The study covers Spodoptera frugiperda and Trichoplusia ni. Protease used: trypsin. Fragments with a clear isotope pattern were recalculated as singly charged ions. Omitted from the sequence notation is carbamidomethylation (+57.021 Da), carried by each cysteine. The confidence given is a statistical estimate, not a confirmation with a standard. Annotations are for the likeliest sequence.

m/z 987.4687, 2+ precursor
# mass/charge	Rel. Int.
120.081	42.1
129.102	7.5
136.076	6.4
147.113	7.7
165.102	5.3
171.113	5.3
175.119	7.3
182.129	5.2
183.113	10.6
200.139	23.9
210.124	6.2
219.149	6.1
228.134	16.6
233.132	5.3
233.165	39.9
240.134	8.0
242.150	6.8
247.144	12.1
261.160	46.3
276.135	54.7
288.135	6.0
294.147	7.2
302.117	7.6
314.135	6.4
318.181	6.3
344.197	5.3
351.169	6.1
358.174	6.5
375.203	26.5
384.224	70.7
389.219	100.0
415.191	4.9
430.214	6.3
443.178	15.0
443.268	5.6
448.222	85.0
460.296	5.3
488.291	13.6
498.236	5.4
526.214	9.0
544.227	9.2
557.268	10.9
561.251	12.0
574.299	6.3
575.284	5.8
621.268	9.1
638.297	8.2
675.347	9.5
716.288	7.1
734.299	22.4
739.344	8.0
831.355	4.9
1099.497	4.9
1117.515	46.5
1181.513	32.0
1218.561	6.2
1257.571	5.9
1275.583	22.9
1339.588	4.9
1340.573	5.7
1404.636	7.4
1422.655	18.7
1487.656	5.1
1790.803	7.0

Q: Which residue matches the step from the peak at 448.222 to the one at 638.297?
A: The gap equals 190.075 and corresponds to tryptophan (W) with oxidation to kynurenine, which has a residue mass of 190.074.

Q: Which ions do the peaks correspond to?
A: {"F immonium": 120.081, "y(1)-H2O": 129.102, "y(1)": 147.113, "internal QV-CO": 200.139, "internal VF-CO": 219.149, "internal QV": 228.134, "a(2)": 233.165, "internal VF": 247.144, "b(2)": 261.160, "internal FQ": 276.135, "internal W[+3.9949]P": 288.135, "y(2)": 294.147, "internal PGM[+15.9949]": 302.117, "internal PSE": 314.135, "y(3)": 351.169, "internal FQV": 375.203, "y(4)-CH4SO": 384.224, "b(3)": 389.219, "y(4)-H2O": 430.214, "internal PSEE": 443.178, "y(4)": 448.222, "b(4)": 488.291, "internal PSEET": 544.227, "y(5)-CH4SO": 574.299, "y(5)-NH3": 621.268, "y(5)": 638.297, "b(6)-NH3": 675.347, "internal PSEETW[+3.9949]": 734.299, "y(6)": 739.344, "y(10)-CH4SO": 1117.515, "y(10)": 1181.513, "b(11)-NH3": 1218.561, "y(12)-CH4SO": 1275.583, "y(12)": 1339.588, "y(13)-CH4SO": 1422.655}

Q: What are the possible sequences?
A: IFQVFGTPSEETW[+3.9949]PGM[+15.9949]K
Estimated confidence: 90%
Could also be: none close

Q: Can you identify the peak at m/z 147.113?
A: At m/z 147.113 the ion is y(1), which denotes the last residue (K), charge 1+.

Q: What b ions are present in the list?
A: b2, b3 and b4.

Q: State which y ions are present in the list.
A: y1, y2, y3, y4, y5, y6, y10 and y12.

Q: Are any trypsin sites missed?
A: It has none.